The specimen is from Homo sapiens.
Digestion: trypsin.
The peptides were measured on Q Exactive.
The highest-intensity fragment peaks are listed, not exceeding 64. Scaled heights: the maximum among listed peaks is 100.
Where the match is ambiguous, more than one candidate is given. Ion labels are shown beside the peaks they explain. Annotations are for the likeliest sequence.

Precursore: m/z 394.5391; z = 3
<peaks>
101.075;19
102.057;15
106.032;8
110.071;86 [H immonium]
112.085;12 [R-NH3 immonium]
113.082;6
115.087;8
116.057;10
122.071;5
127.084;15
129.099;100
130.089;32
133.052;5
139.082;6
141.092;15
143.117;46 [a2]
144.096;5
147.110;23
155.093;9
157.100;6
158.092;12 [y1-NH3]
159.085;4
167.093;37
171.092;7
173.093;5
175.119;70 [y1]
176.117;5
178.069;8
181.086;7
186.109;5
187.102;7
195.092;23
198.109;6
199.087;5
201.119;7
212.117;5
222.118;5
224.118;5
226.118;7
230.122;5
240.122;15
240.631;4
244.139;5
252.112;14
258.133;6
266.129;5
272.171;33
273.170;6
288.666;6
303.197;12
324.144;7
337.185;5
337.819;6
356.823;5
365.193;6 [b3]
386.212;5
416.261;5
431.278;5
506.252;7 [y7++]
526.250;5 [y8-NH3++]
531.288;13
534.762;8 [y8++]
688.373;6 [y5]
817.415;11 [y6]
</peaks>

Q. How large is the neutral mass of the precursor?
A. The expression (m/z − 1.00728) × 3 evaluates to 1180.595 Da.

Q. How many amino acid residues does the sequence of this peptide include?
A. 9 residues.

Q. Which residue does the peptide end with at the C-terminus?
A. It is arginine (R).

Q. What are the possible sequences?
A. {"LGH[Carbamidomethyl]EEQQKR": "very likely, 85%", "something else": "long shot, 15%"}

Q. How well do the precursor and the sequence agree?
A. The mass error is +0.5 ppm, as the calculated m/z is 394.5389.

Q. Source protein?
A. Reticulocalbin-2 (RCN2, Q14257), residues 57 to 65.

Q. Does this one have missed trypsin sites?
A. 1 skipped, after K8.

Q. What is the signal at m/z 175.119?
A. The ion observed at m/z 175.119 is y1. It represents the last residue (R), charge 1+.